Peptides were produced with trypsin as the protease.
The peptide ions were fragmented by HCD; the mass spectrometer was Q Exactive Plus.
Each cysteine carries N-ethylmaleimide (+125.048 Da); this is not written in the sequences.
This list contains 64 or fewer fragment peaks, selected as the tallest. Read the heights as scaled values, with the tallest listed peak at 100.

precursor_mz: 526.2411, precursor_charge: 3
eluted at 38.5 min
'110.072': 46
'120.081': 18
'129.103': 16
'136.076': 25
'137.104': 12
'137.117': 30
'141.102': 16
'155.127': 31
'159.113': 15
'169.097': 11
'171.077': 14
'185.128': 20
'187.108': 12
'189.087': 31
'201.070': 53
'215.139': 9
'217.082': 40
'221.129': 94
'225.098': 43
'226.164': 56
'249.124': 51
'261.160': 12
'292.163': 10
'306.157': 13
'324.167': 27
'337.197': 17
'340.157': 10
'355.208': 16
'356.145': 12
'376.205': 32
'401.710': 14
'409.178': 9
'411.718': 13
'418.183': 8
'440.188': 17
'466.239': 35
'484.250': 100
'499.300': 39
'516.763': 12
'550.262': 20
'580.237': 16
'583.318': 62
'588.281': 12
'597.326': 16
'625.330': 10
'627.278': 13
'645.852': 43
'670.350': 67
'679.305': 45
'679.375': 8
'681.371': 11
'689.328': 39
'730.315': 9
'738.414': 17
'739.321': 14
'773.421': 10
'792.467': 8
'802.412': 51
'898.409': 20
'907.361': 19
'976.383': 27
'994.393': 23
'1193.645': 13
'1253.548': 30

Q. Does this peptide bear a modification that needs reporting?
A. The answer is yes: a heavy SILAC label on K13.

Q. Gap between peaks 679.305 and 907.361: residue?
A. The separation is 228.056, consistent with cysteine (C) with N-ethylmaleimide at residue mass 228.057.

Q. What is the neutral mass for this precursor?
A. In daltons, 1575.701, from (m/z − 1.00728) × 3.

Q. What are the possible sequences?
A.
1) VSHPEECSVEEAK[+8.0142], 99%

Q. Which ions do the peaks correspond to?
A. y4 at 484.25; y6 at 670.35; y5 at 583.32; y2 at 226.16; imm H at 110.07; b6 at 679.31; int. SH at 225.10; y4-H2O at 466.24; y1 at 155.13; y10 at 1253.55; y1-H2O at 137.12; b3 at 324.17; b8-H2O at 976.38; b8 at 994.39; y7 at 898.41; b5 at 550.26; b7 at 907.36; y3-H2O at 337.20; y3 at 355.21; a2 at 159.11; y12++ at 739.32; y10++ at 627.28; b3-H2O at 306.16; int. PEE at 356.15; b2 at 187.11; b2-H2O at 169.10; b6++ at 340.16; y5++ at 292.16; y12-H2O++ at 730.32

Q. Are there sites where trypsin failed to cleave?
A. Count: 0.